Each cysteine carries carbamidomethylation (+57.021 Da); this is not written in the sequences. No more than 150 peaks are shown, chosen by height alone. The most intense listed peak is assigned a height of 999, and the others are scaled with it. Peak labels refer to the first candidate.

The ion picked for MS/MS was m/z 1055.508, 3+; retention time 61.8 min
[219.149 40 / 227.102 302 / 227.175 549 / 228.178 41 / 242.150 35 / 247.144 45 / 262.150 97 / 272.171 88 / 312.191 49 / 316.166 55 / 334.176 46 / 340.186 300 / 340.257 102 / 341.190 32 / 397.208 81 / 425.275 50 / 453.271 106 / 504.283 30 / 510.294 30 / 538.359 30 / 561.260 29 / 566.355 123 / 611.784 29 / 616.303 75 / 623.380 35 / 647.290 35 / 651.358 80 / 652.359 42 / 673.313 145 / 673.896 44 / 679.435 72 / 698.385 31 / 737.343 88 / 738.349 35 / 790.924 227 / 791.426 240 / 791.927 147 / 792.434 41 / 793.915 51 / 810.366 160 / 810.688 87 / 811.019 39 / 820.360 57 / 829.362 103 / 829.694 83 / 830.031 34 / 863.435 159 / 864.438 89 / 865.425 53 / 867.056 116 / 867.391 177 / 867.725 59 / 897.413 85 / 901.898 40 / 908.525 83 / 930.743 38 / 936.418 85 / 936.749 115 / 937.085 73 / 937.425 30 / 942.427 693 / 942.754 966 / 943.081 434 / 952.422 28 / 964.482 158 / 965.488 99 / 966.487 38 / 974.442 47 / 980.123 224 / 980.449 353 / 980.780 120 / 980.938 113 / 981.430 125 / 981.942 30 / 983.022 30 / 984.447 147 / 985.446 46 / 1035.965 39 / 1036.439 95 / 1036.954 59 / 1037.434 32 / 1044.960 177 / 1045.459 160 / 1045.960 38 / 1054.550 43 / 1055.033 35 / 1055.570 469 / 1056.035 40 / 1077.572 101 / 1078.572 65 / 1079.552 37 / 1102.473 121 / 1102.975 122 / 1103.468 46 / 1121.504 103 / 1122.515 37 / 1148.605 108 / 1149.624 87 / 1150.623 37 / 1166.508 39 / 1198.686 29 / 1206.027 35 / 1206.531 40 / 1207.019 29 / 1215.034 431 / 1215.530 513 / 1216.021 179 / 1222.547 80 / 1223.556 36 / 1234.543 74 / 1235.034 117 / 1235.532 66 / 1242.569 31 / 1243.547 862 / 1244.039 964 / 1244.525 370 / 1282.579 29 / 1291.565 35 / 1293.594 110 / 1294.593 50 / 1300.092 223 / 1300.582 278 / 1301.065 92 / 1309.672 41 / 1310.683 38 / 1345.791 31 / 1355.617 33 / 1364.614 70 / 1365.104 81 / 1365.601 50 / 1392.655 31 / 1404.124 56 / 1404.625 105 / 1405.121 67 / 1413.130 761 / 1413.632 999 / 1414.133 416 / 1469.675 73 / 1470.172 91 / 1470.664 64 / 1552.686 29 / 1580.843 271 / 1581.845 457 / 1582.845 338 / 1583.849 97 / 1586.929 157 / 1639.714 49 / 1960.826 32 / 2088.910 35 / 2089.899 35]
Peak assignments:
ion	m/z
y2 +SR	262.15
y5 +PQE	616.30
y6 +G	673.31
y8 +SH	897.41
y9 +S	984.45
y10 +H	1121.50
y10 2+	561.26
y11 +T	1222.55
y11 2+	611.78
y12 +A	1293.59
y12 2+	647.29
y13 +V	1392.66
y14 +C	1552.69
y15 +S	1639.71
y15 2+	820.36
y16 2+ +Y	901.90
y17 2+ +T	952.42
y18 +G	1960.83
y18 2+	980.94
y19 +Q	2088.91
y19 2+	1044.96
y20 2+ +D	1102.47
y21 2+ +Q	1166.51
y22 2+ +P	1215.03
y23 2+ +G	1243.55
y24 2+ +I	1300.09
y25 2+ +E	1364.61
y26 2+ +P	1413.13
y26 3+	942.43
y27 2+ +L	1469.68
y27 3+	980.12
b2 +LI	227.18
b3 +L	340.26
b5 +PE	566.36
b6 +I	679.44
y19-H2O 2+	1035.97
y19-NH3 2+	1036.44
y22-H2O 2+	1206.03
y23-H2O 2+	1234.54
y24-NH3 2+	1291.57
y25-H2O 2+	1355.62
y26-H2O 2+	1404.12
a5	538.36
int(PE)	227.10
int(LPE)	340.19
int(PEIG)	397.21
int(ILPE)	453.27
b2 M+1	228.18
int(LPE) M+1	341.19
y26 3+ M+1	942.75
y26 3+ M+2	943.08
y27 3+ M+1	980.45
y27 3+ M+2	980.78
y9 M+1	985.45
y19 2+ M+1	1045.46
y19 2+ M+2	1045.96
y20 2+ M+1	1102.98
y20 2+ M+2	1103.47
y10 M+1	1122.52
y22-H2O 2+ M+1	1206.53
y22 2+ M+1	1215.53
y22 2+ M+2	1216.02
y11 M+1	1223.56
y23-H2O 2+ M+1	1235.03
y23-H2O 2+ M+2	1235.53
y23 2+ M+1	1244.04
y12 M+1	1294.59
y24 2+ M+1	1300.58
y25 2+ M+1	1365.10
y25 2+ M+2	1365.60
y26-H2O 2+ M+1	1404.63
y26-H2O 2+ M+2	1405.12
y26 2+ M+1	1413.63
y26 2+ M+2	1414.13
y27 2+ M+1	1470.17
y27 2+ M+2	1470.66
y19 M+1	2089.90
Proposed peptide: LILPEIGPQDQGTYSCVATHSSHGPQESR
Estimated confidence: firm
Other possibilities: nothing close
Bonds covered: 23 of 28; From protein: Advanced glycosylation end product-specific receptor (AGER, Q15109); Protein positions: 286-314; Neutral mass: 3163.502 Da

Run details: Species of origin: Homo sapiens. Conditions of this sample: material: lung tissue; clinical group: lung adenocarcinoma tumor; method: nanoLC-MS/MS, Q Exactive Plus, data-dependent, label-free. Note that fragmentation was by HCD.